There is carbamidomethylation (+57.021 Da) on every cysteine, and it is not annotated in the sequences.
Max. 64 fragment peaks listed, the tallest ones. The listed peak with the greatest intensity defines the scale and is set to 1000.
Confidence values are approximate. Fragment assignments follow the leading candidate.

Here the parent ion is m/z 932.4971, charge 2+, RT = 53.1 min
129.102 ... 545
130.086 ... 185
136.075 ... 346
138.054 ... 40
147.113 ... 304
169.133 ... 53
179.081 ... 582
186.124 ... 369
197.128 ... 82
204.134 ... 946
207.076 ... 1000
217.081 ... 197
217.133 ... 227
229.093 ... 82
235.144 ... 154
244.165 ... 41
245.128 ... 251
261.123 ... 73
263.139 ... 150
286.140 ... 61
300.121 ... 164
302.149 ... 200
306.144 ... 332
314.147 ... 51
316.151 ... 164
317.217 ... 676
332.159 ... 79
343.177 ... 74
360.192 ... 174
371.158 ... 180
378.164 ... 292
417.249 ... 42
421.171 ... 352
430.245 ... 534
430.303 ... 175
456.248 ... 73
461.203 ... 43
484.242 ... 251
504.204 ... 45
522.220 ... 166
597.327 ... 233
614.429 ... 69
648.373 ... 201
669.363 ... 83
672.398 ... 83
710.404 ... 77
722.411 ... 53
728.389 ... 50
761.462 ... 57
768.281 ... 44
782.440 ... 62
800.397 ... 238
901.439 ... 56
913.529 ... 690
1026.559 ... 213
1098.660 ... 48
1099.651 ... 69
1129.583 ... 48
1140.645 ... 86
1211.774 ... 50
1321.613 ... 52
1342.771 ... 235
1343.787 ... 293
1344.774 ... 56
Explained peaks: 147.113 is y1 | 204.134 is y2 | 317.217 is y3 | 430.303 is y4 | 614.429 is y6 | 913.529 is y9 | 1098.660 is y11 | 1342.771 is y13 | 722.411 is y14++ | 207.076 is b1 | 306.144 is b2 | 421.171 is b3 | 522.220 is b4 | 1321.613 is b12 | 129.102 is y1-H2O | 130.086 is y1-NH3 | 186.124 is y2-H2O | 504.204 is b4-H2O | 179.081 is a1 | 217.081 is internal-DT | 217.133 is internal-PF-CO | 245.128 is internal-PF | 300.121 is internal-PSD | 302.149 is internal-PFG | 316.151 is internal-VDT | 371.158 is internal-PSDA | 430.245 is internal-PFGK | 461.203 is internal-DTPF | 484.242 is internal-PSDAL | 597.327 is internal-PSDALI | 136.075 is immonium Y
Peptide: [Carbamyl]-YVDTPFGKPSDALILGK
Confidence in the match: confident, 99%
Alternative assignments: nothing close
Monoisotopic mass: 1862.9778 Da
Error: +1.0 ppm
Explained intensity: 75%
Bonds covered: 12 of 16
Measured neutral mass: 1862.980 Da

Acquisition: Sample origin: Homo sapiens. Sample details: material: lung tissue; clinical group: lung squamous cell carcinoma tumor; method: label-free LC-MS/MS, Q Exactive, basic reversed-phase fractionation; fraction: bRPLC fraction 08. Proteolysis: trypsin. Fragmentation type: HCD.